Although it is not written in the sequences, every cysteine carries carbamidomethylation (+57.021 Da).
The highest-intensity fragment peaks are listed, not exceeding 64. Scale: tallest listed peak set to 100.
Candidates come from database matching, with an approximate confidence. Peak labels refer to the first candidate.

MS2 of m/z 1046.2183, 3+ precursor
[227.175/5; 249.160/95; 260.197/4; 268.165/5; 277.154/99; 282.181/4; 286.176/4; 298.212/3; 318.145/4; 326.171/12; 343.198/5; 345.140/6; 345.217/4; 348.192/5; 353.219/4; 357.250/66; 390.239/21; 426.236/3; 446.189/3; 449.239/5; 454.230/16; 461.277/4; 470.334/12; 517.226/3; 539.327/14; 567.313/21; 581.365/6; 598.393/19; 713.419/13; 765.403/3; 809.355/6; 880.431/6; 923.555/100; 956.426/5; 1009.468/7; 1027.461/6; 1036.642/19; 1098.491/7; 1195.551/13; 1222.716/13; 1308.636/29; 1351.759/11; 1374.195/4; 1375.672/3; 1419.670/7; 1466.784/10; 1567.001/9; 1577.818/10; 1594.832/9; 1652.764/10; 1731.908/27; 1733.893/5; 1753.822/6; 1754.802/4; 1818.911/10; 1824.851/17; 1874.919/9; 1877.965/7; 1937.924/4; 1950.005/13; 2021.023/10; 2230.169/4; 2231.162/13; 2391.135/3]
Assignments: 923.555 is y8+; 277.154 is b2+; 249.160 is a2+; 357.250 is y3+; 1731.908 is y14+; 390.239 is b3+; 567.313 is internal PIDQL; 598.393 is y5+; 1036.642 is y9+; 454.230 is internal PIDQ; 1222.716 is y10+; 1950.005 is y16+; 2231.162 is y19+; 713.419 is y6+; 470.334 is y4+; 326.171 is internal PID; 1351.759 is y11+; 1466.784 is y12+; 1577.818 is y13-NH3+; 1594.832 is y13+; 581.365 is y5-NH3+; 345.140 is internal SEQ; 268.165 is internal IAT-H2O; 227.175 is internal LI; 282.181 is internal PIA; 286.176 is internal IAT; 260.197 is y2+; 1374.195 is y24++; 353.219 is internal PIAA; 461.277 is b4+; 298.212 is internal LIA; 446.189 is internal TSEQ
Best match: YLIATSEQPIAAFHQDEWLPIDQLPIK
Confidence in the match: very high, 99%
Modifications: none; Explained intensity: 74%; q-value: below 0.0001; Organism: Schistosoma mansoni; Order not fixed by the main ion series: Y1-L2, T5-Q8, P9-A11, A12-F13, P20-I21, I26-K27

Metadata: Sample: Schistosoma mansoni. Conditions of this sample: material: esophageal fragment; time: adult, 45 days after mouse infection. enzyme=trypsin.